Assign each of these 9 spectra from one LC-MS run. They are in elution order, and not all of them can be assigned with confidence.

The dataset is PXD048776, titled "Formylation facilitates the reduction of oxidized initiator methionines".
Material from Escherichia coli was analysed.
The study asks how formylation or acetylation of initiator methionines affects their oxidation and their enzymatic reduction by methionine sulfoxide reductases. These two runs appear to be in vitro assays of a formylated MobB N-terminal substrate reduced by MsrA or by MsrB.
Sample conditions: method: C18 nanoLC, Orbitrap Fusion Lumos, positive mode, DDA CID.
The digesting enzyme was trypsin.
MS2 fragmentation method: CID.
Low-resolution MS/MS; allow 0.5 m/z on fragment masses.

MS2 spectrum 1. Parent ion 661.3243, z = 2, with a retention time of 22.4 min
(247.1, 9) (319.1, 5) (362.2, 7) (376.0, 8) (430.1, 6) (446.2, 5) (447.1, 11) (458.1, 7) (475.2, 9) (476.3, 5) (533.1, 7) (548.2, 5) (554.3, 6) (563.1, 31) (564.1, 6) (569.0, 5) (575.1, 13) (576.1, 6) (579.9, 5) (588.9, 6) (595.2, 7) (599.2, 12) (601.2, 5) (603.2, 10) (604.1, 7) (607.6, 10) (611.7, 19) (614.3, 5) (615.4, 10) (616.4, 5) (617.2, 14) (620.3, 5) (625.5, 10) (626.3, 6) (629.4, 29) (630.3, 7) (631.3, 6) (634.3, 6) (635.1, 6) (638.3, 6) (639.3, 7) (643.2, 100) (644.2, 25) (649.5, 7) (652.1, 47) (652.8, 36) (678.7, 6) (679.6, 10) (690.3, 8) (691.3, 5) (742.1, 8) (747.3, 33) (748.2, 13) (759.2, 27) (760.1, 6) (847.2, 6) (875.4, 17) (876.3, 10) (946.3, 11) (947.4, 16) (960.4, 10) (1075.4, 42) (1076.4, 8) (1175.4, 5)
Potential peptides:
1. VM[+15.9949]Q[+0.9840]AQGSQLTNK (highly likely)
2. VM[+15.9949]QAQ[+0.9840]GSQLTNK (less likely)
The site of the modification is ambiguous.
Calculated monoisotopic mass: 1320.6344 Da; Explained intensity: 39%
Fragment annotation (best match):
(247.1, 9)(b2) (319.1, 5)(?) (362.2, 7)(y3) (376.0, 8)(b3) (430.1, 6)(b4-NH3) (446.2, 5)(?) (447.1, 11)(b4) (458.1, 7)(y4-NH3) (475.2, 9)(y4) (476.3, 5)(?) (533.1, 7)(?) (548.2, 5)(?) (554.3, 6)(?) (563.1, 31)(?) (564.1, 6)(?) (569.0, 5)(?) (575.1, 13)(b5) (576.1, 6)(b5 M+1) (579.9, 5)(?) (588.9, 6)(?) (595.2, 7)(?) (599.2, 12)(?) (601.2, 5)(?) (603.2, 10)(y5) (604.1, 7)(?) (607.6, 10)(?) (611.7, 19)(y11²⁺) (614.3, 5)(b6-H2O) (615.4, 10)(?) (616.4, 5)(?) (617.2, 14)(?) (620.3, 5)(?) (625.5, 10)(?) (626.3, 6)(?) (629.4, 29)(?) (630.3, 7)(?) (631.3, 6)(?) (634.3, 6)(?) (635.1, 6)(?) (638.3, 6)(?) (639.3, 7)(?) (643.2, 100)(?) (644.2, 25)(?) (649.5, 7)(?) (652.1, 47)(prec-H2O²⁺) (652.8, 36)(?) (678.7, 6)(?) (679.6, 10)(?) (690.3, 8)(y6) (691.3, 5)(?) (742.1, 8)(?) (747.3, 33)(y7) (748.2, 13)(y7 M+1) (759.2, 27)(?) (760.1, 6)(?) (847.2, 6)(b8) (875.4, 17)(y8) (876.3, 10)(y8 M+1) (946.3, 11)(y9) (947.4, 16)(?) (960.4, 10)(b9) (1075.4, 42)(y10) (1076.4, 8)(y10 M+1) (1175.4, 5)(b11)

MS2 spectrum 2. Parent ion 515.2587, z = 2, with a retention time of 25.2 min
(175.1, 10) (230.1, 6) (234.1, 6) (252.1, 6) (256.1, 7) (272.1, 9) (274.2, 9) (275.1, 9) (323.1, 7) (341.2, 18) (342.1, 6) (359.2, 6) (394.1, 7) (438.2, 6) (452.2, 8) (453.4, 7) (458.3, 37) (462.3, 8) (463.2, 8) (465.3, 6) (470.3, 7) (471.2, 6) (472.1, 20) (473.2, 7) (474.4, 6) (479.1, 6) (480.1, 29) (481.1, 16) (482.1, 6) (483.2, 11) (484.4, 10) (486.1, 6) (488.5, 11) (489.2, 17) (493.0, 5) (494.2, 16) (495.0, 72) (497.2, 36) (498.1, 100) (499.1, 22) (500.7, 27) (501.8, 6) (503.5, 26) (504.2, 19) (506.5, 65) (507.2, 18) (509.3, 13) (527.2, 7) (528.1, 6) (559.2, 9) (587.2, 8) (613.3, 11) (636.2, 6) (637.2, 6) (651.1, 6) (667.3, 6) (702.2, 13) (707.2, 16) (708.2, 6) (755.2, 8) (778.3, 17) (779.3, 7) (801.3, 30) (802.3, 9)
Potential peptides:
1. GGHAAFVDAGK (almost certain)
Calculated monoisotopic mass: 1028.5039 Da; Explained intensity: 25%
Fragment annotation:
(175.1, 10)(?) (230.1, 6)(?) (234.1, 6)(b3-H2O) (252.1, 6)(b3) (256.1, 7)(?) (272.1, 9)(?) (274.2, 9)(?) (275.1, 9)(?) (323.1, 7)(b4) (341.2, 18)(?) (342.1, 6)(?) (359.2, 6)(?) (394.1, 7)(b5) (438.2, 6)(?) (452.2, 8)(?) (453.4, 7)(?) (458.3, 37)(y9²⁺) (462.3, 8)(?) (463.2, 8)(?) (465.3, 6)(?) (470.3, 7)(?) (471.2, 6)(?) (472.1, 20)(y5-NH3) (473.2, 7)(y5-NH3 M+1) (474.4, 6)(?) (479.1, 6)(?) (480.1, 29)(?) (481.1, 16)(?) (482.1, 6)(?) (483.2, 11)(?) (484.4, 10)(?) (486.1, 6)(?) (488.5, 11)(?) (489.2, 17)(y5) (493.0, 5)(?) (494.2, 16)(?) (495.0, 72)(?) (497.2, 36)(?) (498.1, 100)(?) (499.1, 22)(?) (500.7, 27)(?) (501.8, 6)(?) (503.5, 26)(?) (504.2, 19)(?) (506.5, 65)(prec-H2O²⁺) (507.2, 18)(?) (509.3, 13)(?) (527.2, 7)(?) (528.1, 6)(?) (559.2, 9)(?) (587.2, 8)(?) (613.3, 11)(?) (636.2, 6)(y6) (637.2, 6)(?) (651.1, 6)(?) (667.3, 6)(?) (702.2, 13)(?) (707.2, 16)(y7) (708.2, 6)(y7 M+1) (755.2, 8)(b8) (778.3, 17)(y8) (779.3, 7)(y8 M+1) (801.3, 30)(?) (802.3, 9)(?)

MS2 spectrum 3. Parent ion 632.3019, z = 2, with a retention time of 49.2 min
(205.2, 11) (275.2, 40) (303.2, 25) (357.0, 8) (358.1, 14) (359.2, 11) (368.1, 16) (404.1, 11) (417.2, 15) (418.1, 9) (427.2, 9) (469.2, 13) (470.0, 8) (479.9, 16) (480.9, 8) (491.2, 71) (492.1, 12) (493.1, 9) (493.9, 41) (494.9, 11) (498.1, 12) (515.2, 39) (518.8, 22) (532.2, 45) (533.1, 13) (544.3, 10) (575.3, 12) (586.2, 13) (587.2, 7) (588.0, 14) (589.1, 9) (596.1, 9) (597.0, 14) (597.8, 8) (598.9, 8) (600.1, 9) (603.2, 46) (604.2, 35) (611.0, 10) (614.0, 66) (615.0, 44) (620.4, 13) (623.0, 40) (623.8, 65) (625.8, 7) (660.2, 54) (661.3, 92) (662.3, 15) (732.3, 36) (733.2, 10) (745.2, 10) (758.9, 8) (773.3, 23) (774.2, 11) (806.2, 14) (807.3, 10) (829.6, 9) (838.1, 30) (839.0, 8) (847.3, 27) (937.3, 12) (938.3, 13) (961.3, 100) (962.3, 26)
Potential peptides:
1. [+26.0157]-LYNDAGISNDR (highly likely)
Calculated monoisotopic mass: 1262.5891 Da; Explained intensity: 54%
Fragment annotation:
(205.2, 11)(?) (275.2, 40)(a2) (303.2, 25)(b2) (357.0, 8)(?) (358.1, 14)(?) (359.2, 11)(?) (368.1, 16)(?) (404.1, 11)(y3) (417.2, 15)(b3) (418.1, 9)(?) (427.2, 9)(?) (469.2, 13)(?) (470.0, 8)(?) (479.9, 16)(?) (480.9, 8)(?) (491.2, 71)(y4) (492.1, 12)(y4 M+1) (493.1, 9)(?) (493.9, 41)(?) (494.9, 11)(?) (498.1, 12)(?) (515.2, 39)(b4-NH3) (518.8, 22)(?) (532.2, 45)(b4) (533.1, 13)(b4 M+1) (544.3, 10)(?) (575.3, 12)(a5) (586.2, 13)(b5-NH3) (587.2, 7)(?) (588.0, 14)(?) (589.1, 9)(?) (596.1, 9)(?) (597.0, 14)(?) (597.8, 8)(?) (598.9, 8)(?) (600.1, 9)(?) (603.2, 46)(b5) (604.2, 35)(?) (611.0, 10)(?) (614.0, 66)(?) (615.0, 44)(?) (620.4, 13)(?) (623.0, 40)(prec-H2O²⁺) (623.8, 65)(?) (625.8, 7)(?) (660.2, 54)(b6) (661.3, 92)(y6) (662.3, 15)(y6 M+1) (732.3, 36)(y7) (733.2, 10)(y7 M+1) (745.2, 10)(?) (758.9, 8)(?) (773.3, 23)(b7) (774.2, 11)(b7 M+1) (806.2, 14)(?) (807.3, 10)(?) (829.6, 9)(?) (838.1, 30)(?) (839.0, 8)(?) (847.3, 27)(y8) (937.3, 12)(?) (938.3, 13)(?) (961.3, 100)(y9) (962.3, 26)(y9 M+1)

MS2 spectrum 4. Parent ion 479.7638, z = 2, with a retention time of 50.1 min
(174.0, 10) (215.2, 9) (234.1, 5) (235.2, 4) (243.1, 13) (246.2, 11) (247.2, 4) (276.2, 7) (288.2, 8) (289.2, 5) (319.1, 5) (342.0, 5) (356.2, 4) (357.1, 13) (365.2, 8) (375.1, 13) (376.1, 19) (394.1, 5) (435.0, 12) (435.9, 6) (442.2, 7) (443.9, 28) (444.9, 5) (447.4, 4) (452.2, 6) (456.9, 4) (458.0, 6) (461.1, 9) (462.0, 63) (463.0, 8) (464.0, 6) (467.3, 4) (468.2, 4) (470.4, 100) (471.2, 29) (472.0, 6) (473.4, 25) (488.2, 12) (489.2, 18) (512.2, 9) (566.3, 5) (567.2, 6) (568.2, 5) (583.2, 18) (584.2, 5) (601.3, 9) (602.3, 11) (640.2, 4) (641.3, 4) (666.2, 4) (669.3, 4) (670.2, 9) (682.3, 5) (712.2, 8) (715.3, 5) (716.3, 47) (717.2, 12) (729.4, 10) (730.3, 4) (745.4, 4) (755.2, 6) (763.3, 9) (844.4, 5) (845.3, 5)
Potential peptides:
1. LENLLGN[+0.9840]GK (highly likely)
Calculated monoisotopic mass: 957.5131 Da; Explained intensity: 41%
Fragment annotation:
(174.0, 10)(?) (215.2, 9)(a2) (234.1, 5)(?) (235.2, 4)(?) (243.1, 13)(b2) (246.2, 11)(?) (247.2, 4)(?) (276.2, 7)(?) (288.2, 8)(?) (289.2, 5)(?) (319.1, 5)(y3) (342.0, 5)(?) (356.2, 4)(?) (357.1, 13)(b3) (365.2, 8)(?) (375.1, 13)(?) (376.1, 19)(y4) (394.1, 5)(?) (435.0, 12)(?) (435.9, 6)(?) (442.2, 7)(a4) (443.9, 28)(?) (444.9, 5)(?) (447.4, 4)(?) (452.2, 6)(b4-H2O) (456.9, 4)(?) (458.0, 6)(?) (461.1, 9)(?) (462.0, 63)(?) (463.0, 8)(?) (464.0, 6)(?) (467.3, 4)(?) (468.2, 4)(?) (470.4, 100)(prec-H2O²⁺) (471.2, 29)(?) (472.0, 6)(?) (473.4, 25)(?) (488.2, 12)(?) (489.2, 18)(y5) (512.2, 9)(?) (566.3, 5)(b5-NH3) (567.2, 6)(?) (568.2, 5)(?) (583.2, 18)(b5) (584.2, 5)(b5 M+1) (601.3, 9)(?) (602.3, 11)(y6) (640.2, 4)(b6) (641.3, 4)(?) (666.2, 4)(?) (669.3, 4)(?) (670.2, 9)(?) (682.3, 5)(?) (712.2, 8)(?) (715.3, 5)(?) (716.3, 47)(y7) (717.2, 12)(y7 M+1) (729.4, 10)(?) (730.3, 4)(?) (745.4, 4)(?) (755.2, 6)(b7) (763.3, 9)(?) (844.4, 5)(?) (845.3, 5)(?)

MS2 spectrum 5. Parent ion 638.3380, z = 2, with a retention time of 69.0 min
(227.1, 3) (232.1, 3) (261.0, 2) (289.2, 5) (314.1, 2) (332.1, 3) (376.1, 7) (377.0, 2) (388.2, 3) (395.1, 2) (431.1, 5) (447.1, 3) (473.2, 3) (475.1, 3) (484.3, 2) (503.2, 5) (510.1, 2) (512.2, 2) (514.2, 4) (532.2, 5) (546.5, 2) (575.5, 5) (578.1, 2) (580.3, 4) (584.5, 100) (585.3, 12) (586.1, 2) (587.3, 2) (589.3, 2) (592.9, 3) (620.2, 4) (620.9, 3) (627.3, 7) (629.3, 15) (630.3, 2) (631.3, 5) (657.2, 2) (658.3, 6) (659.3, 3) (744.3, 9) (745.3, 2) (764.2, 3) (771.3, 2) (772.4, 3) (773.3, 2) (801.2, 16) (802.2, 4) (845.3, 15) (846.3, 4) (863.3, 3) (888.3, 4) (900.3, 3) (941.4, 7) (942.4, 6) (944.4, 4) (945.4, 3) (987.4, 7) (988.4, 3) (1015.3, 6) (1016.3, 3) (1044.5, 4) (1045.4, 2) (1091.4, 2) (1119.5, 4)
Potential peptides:
1. [+26.0157]-ASFVTLQDVGGR (highly likely)
Calculated monoisotopic mass: 1274.6619 Da; Explained intensity: 33%
Fragment annotation:
(227.1, 3)(?) (232.1, 3)(y2) (261.0, 2)(?) (289.2, 5)(y3) (314.1, 2)(b3-H2O) (332.1, 3)(b3) (376.1, 7)(?) (377.0, 2)(?) (388.2, 3)(y4) (395.1, 2)(?) (431.1, 5)(b4) (447.1, 3)(?) (473.2, 3)(?) (475.1, 3)(?) (484.3, 2)(?) (503.2, 5)(y5) (510.1, 2)(?) (512.2, 2)(?) (514.2, 4)(b5-H2O) (532.2, 5)(b5) (546.5, 2)(?) (575.5, 5)(?) (578.1, 2)(?) (580.3, 4)(?) (584.5, 100)(?) (585.3, 12)(?) (586.1, 2)(?) (587.3, 2)(?) (589.3, 2)(?) (592.9, 3)(?) (620.2, 4)(?) (620.9, 3)(?) (627.3, 7)(b6-H2O) (629.3, 15)(prec-H2O²⁺) (630.3, 2)(?) (631.3, 5)(y6) (657.2, 2)(?) (658.3, 6)(?) (659.3, 3)(?) (744.3, 9)(y7) (745.3, 2)(?) (764.2, 3)(?) (771.3, 2)(?) (772.4, 3)(?) (773.3, 2)(b7) (801.2, 16)(?) (802.2, 4)(?) (845.3, 15)(y8) (846.3, 4)(y8 M+1) (863.3, 3)(?) (888.3, 4)(b8) (900.3, 3)(?) (941.4, 7)(?) (942.4, 6)(?) (944.4, 4)(y9) (945.4, 3)(y9 M+1) (987.4, 7)(b9) (988.4, 3)(b9 M+1) (1015.3, 6)(?) (1016.3, 3)(?) (1044.5, 4)(b10) (1045.4, 2)(b10 M+1) (1091.4, 2)(?) (1119.5, 4)(?)

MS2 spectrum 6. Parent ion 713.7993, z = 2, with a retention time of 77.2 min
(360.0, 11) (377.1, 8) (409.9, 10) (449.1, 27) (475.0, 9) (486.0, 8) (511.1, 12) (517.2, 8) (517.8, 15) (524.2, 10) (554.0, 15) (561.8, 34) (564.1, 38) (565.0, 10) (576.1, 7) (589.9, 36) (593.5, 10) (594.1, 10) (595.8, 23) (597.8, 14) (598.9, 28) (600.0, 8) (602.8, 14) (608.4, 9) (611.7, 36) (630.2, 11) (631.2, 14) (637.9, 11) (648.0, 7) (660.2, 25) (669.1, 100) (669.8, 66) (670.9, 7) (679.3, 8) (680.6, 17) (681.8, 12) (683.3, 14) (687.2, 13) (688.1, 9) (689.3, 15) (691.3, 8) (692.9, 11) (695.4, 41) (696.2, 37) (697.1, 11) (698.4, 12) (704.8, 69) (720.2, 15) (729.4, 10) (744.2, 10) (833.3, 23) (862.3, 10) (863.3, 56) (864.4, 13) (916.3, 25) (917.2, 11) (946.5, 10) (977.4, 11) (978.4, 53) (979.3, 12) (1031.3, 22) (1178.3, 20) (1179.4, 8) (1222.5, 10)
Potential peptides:
1. FTFDNN[+0.9840]YFSDR (more likely than not)
2. FTFDN[+0.9840]NYFSDR (less likely)
The site of the modification is ambiguous.
Fragment annotation (best match):
(360.0, 11)(y3-NH3) (377.1, 8)(y3) (409.9, 10)(?) (449.1, 27)(?) (475.0, 9)(?) (486.0, 8)(?) (511.1, 12)(b4) (517.2, 8)(?) (517.8, 15)(?) (524.2, 10)(y4) (554.0, 15)(?) (561.8, 34)(?) (564.1, 38)(?) (565.0, 10)(?) (576.1, 7)(?) (589.9, 36)(y9²⁺) (593.5, 10)(?) (594.1, 10)(?) (595.8, 23)(?) (597.8, 14)(?) (598.9, 28)(?) (600.0, 8)(?) (602.8, 14)(?) (608.4, 9)(?) (611.7, 36)(?) (630.2, 11)(?) (631.2, 14)(?) (637.9, 11)(?) (648.0, 7)(?) (660.2, 25)(?) (669.1, 100)(?) (669.8, 66)(?) (670.9, 7)(?) (679.3, 8)(?) (680.6, 17)(?) (681.8, 12)(?) (683.3, 14)(?) (687.2, 13)(y5) (688.1, 9)(?) (689.3, 15)(?) (691.3, 8)(?) (692.9, 11)(?) (695.4, 41)(?) (696.2, 37)(?) (697.1, 11)(?) (698.4, 12)(?) (704.8, 69)(prec-H2O²⁺) (720.2, 15)(?) (729.4, 10)(?) (744.2, 10)(?) (833.3, 23)(?) (862.3, 10)(?) (863.3, 56)(?) (864.4, 13)(?) (916.3, 25)(y7) (917.2, 11)(y7 M+1) (946.5, 10)(?) (977.4, 11)(?) (978.4, 53)(?) (979.3, 12)(?) (1031.3, 22)(y8) (1178.3, 20)(y9) (1179.4, 8)(y9 M+1) (1222.5, 10)(?)

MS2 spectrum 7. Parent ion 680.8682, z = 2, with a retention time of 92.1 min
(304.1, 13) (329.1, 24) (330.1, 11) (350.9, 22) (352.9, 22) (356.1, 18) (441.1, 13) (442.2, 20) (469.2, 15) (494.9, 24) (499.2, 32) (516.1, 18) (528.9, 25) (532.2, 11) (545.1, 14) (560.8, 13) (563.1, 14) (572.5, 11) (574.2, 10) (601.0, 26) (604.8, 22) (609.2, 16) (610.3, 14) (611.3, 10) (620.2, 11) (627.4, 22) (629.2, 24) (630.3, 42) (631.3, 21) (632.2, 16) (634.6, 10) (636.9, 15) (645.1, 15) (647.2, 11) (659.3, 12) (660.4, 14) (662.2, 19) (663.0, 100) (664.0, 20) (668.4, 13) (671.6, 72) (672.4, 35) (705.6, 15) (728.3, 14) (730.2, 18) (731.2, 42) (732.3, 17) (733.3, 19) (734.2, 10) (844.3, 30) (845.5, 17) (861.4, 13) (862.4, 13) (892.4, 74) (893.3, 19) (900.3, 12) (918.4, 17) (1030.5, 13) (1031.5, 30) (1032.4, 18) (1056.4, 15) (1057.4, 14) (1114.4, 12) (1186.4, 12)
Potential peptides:
1. DTLWLTGDLVAR picked at isotope +1 (almost certain)
Calculated monoisotopic mass: 1358.7194 Da; Explained intensity: 26%
Fragment annotation:
(304.1, 13)(?) (329.1, 24)(?) (330.1, 11)(b3) (350.9, 22)(?) (352.9, 22)(?) (356.1, 18)(?) (441.1, 13)(y4-NH3) (442.2, 20)(?) (469.2, 15)(?) (494.9, 24)(?) (499.2, 32)(?) (516.1, 18)(b4) (528.9, 25)(?) (532.2, 11)(?) (545.1, 14)(?) (560.8, 13)(?) (563.1, 14)(?) (572.5, 11)(?) (574.2, 10)(?) (601.0, 26)(?) (604.8, 22)(?) (609.2, 16)(?) (610.3, 14)(?) (611.3, 10)(?) (620.2, 11)(?) (627.4, 22)(?) (629.2, 24)(b5) (630.3, 42)(y6) (631.3, 21)(y6 M+1) (632.2, 16)(?) (634.6, 10)(?) (636.9, 15)(?) (645.1, 15)(?) (647.2, 11)(?) (659.3, 12)(?) (660.4, 14)(?) (662.2, 19)(?) (663.0, 100)(?) (664.0, 20)(?) (668.4, 13)(?) (671.6, 72)(prec-H2O²⁺) (672.4, 35)(?) (705.6, 15)(?) (728.3, 14)(?) (730.2, 18)(b6) (731.2, 42)(y7) (732.3, 17)(y7 M+1) (733.3, 19)(?) (734.2, 10)(?) (844.3, 30)(y8) (845.5, 17)(y8 M+1) (861.4, 13)(?) (862.4, 13)(?) (892.4, 74)(?) (893.3, 19)(?) (900.3, 12)(?) (918.4, 17)(?) (1030.5, 13)(y9) (1031.5, 30)(?) (1032.4, 18)(?) (1056.4, 15)(?) (1057.4, 14)(?) (1114.4, 12)(b10) (1186.4, 12)(?)

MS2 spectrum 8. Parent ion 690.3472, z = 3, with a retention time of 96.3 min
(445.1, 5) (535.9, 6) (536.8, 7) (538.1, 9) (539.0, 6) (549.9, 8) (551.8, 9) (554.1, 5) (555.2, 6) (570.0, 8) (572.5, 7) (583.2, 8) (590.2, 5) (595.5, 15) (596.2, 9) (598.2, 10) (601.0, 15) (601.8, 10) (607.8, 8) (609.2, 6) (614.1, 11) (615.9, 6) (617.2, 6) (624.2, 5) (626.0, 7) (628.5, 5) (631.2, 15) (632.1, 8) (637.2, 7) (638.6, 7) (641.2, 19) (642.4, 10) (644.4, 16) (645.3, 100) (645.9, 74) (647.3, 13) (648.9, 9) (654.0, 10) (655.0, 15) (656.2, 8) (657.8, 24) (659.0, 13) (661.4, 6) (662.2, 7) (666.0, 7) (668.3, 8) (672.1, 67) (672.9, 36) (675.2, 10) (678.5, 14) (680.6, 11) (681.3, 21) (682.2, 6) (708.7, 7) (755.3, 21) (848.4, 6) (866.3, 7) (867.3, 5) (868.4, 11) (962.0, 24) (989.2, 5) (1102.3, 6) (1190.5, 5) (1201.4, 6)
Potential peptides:
1. M[+31.9898]EM[+15.9949]VSFSELVLNPVAQVK (less likely)
Fragment annotation:
(445.1, 5)(y4) (535.9, 6)(?) (536.8, 7)(?) (538.1, 9)(?) (539.0, 6)(?) (549.9, 8)(?) (551.8, 9)(b9²⁺) (554.1, 5)(?) (555.2, 6)(?) (570.0, 8)(?) (572.5, 7)(?) (583.2, 8)(?) (590.2, 5)(?) (595.5, 15)(?) (596.2, 9)(?) (598.2, 10)(?) (601.0, 15)(?) (601.8, 10)(?) (607.8, 8)(?) (609.2, 6)(?) (614.1, 11)(?) (615.9, 6)(?) (617.2, 6)(?) (624.2, 5)(y6-NH3) (626.0, 7)(b5) (628.5, 5)(?) (631.2, 15)(?) (632.1, 8)(?) (637.2, 7)(?) (638.6, 7)(?) (641.2, 19)(y6) (642.4, 10)(y6 M+1) (644.4, 16)(?) (645.3, 100)(?) (645.9, 74)(?) (647.3, 13)(?) (648.9, 9)(y12²⁺ or b11-H2O²⁺) (654.0, 10)(?) (655.0, 15)(?) (656.2, 8)(?) (657.8, 24)(b11²⁺) (659.0, 13)(?) (661.4, 6)(?) (662.2, 7)(?) (666.0, 7)(?) (668.3, 8)(?) (672.1, 67)(?) (672.9, 36)(?) (675.2, 10)(?) (678.5, 14)(?) (680.6, 11)(?) (681.3, 21)(?) (682.2, 6)(?) (708.7, 7)(?) (755.3, 21)(y7) (848.4, 6)(b15²⁺) (866.3, 7)(?) (867.3, 5)(?) (868.4, 11)(y8) (962.0, 24)(b17²⁺) (989.2, 5)(b8) (1102.3, 6)(b9) (1190.5, 5)(?) (1201.4, 6)(b10)

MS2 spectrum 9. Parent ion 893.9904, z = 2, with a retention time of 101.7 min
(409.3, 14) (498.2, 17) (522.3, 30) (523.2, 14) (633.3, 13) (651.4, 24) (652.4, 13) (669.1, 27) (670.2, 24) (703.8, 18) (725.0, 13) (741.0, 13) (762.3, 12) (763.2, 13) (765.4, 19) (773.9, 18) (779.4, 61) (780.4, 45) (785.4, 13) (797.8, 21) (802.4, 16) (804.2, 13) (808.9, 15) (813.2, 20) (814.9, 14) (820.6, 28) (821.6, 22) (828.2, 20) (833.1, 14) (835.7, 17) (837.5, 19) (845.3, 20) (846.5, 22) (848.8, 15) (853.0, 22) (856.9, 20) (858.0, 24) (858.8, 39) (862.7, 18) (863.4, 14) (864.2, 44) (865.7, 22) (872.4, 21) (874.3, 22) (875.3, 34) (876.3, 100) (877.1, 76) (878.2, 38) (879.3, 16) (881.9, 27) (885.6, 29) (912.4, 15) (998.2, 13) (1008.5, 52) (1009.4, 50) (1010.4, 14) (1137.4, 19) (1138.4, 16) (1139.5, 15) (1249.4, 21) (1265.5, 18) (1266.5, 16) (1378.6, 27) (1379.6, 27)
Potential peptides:
1. PLVVLQEIPEGNFFGK (highly likely)
Calculated monoisotopic mass: 1785.9665 Da; Explained intensity: 20%
Fragment annotation:
(409.3, 14)(b4) (498.2, 17)(y4) (522.3, 30)(b5) (523.2, 14)(?) (633.3, 13)(b6-NH3 or y11²⁺) (651.4, 24)(?) (652.4, 13)(?) (669.1, 27)(?) (670.2, 24)(?) (703.8, 18)(?) (725.0, 13)(?) (741.0, 13)(?) (762.3, 12)(?) (763.2, 13)(?) (765.4, 19)(?) (773.9, 18)(?) (779.4, 61)(b7) (780.4, 45)(?) (785.4, 13)(?) (797.8, 21)(?) (802.4, 16)(?) (804.2, 13)(?) (808.9, 15)(?) (813.2, 20)(?) (814.9, 14)(?) (820.6, 28)(?) (821.6, 22)(?) (828.2, 20)(?) (833.1, 14)(?) (835.7, 17)(?) (837.5, 19)(?) (845.3, 20)(?) (846.5, 22)(?) (848.8, 15)(?) (853.0, 22)(?) (856.9, 20)(?) (858.0, 24)(?) (858.8, 39)(?) (862.7, 18)(?) (863.4, 14)(?) (864.2, 44)(?) (865.7, 22)(?) (872.4, 21)(?) (874.3, 22)(?) (875.3, 34)(?) (876.3, 100)(?) (877.1, 76)(?) (878.2, 38)(?) (879.3, 16)(?) (881.9, 27)(?) (885.6, 29)(?) (912.4, 15)(?) (998.2, 13)(?) (1008.5, 52)(y9) (1009.4, 50)(?) (1010.4, 14)(?) (1137.4, 19)(y10) (1138.4, 16)(y10 M+1) (1139.5, 15)(?) (1249.4, 21)(?) (1265.5, 18)(y11) (1266.5, 16)(y11 M+1) (1378.6, 27)(y12) (1379.6, 27)(y12 M+1)